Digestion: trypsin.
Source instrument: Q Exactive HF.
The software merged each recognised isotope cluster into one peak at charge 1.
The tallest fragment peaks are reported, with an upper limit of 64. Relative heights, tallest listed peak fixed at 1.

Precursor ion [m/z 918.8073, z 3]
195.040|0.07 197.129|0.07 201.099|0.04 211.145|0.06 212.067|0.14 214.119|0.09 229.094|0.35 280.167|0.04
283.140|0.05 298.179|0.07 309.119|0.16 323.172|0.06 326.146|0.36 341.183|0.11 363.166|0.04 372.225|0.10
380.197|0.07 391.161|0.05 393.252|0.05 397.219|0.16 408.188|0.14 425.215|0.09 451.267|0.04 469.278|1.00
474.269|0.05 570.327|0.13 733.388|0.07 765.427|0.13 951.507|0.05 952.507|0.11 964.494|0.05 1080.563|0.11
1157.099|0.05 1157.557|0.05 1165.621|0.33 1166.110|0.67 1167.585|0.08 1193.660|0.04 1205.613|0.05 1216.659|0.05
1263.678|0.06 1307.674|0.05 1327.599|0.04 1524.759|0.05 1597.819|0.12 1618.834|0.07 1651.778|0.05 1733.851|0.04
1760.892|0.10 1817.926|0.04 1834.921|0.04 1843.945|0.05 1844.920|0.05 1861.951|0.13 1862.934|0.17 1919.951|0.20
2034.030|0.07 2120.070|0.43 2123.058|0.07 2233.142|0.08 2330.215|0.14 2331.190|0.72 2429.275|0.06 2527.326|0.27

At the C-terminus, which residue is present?
Lysine, K.

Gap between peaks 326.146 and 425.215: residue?
Subtraction gives 99.069, which matches the residue mass of valine (V) (99.068).

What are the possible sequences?
NNPVPISISVDTWDRDIVYTPPQK (prob. 99%)

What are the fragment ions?
int. PV 197.129
a2 201.099
int. PI 211.145
b2-17 212.067
b2 229.094
int. PIS-18 280.167
int. PIS 298.179
b3-17 309.119
int. PPQ 323.172
b3 326.146
y3 372.225
a4 397.219
b4-17 408.188
b4 425.215
y4-18 451.267
y4 469.278
y5 570.327
y6 733.388
y20-17(2+) 1157.099
y10 1216.659
y22(2+) 1263.678
y13 1618.834
y14 1733.851
y16 1919.951
y18 2120.070
y19 2233.142
y20 2330.215
y21 2429.275

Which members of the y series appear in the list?
y3, y4, y5, y6, y10, y13, y14, y16, y18, y19, y20, y21 and y22.